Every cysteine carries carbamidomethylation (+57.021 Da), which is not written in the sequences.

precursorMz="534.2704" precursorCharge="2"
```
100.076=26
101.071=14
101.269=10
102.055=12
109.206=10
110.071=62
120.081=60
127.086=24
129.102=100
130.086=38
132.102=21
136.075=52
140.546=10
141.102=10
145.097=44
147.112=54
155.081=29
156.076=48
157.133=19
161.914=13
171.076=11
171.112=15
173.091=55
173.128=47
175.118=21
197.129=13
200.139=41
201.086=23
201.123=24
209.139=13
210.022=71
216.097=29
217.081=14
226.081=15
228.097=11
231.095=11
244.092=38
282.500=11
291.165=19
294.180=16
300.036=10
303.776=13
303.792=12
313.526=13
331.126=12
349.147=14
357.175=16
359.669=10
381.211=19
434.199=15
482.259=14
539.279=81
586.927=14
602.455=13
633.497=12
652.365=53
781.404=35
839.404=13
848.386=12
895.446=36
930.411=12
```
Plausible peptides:
1. ATNELGTSFK, very high, 99%
Chemical formula: C46H74N12O17 | Mass error: -3.0 ppm | Bond coverage: 8 of 9 | Protein: Titin-like isoform X8 (LOC116288075, A0A6P8H5C3) | Residues: 7972-7981 | Neutral mass: 1066.526 Da | Residues whose order the peaks leave open: A1-T2
Fragment matches: 102.055: imm. E; 120.081: imm. F; 129.102: y1-H2O; 130.086: y1-NH3; 145.097: a2; 147.112: y1; 155.081: b2-H2O; 173.091: b2; 294.180: y2; 357.175: internal-NEL; 381.211: y3; 482.259: y4; 539.279: y5; 652.365: y6; 781.404: y7; 895.446: y8

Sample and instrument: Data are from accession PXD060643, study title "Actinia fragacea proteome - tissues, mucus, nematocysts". The biological source of the sample is Actinia fragacea. Experimental condition: extract: SDT buffer protein extract, trypsin digest. The protease here was trypsin. Recorded with HCD fragmentation (instrument: Q Exactive HF).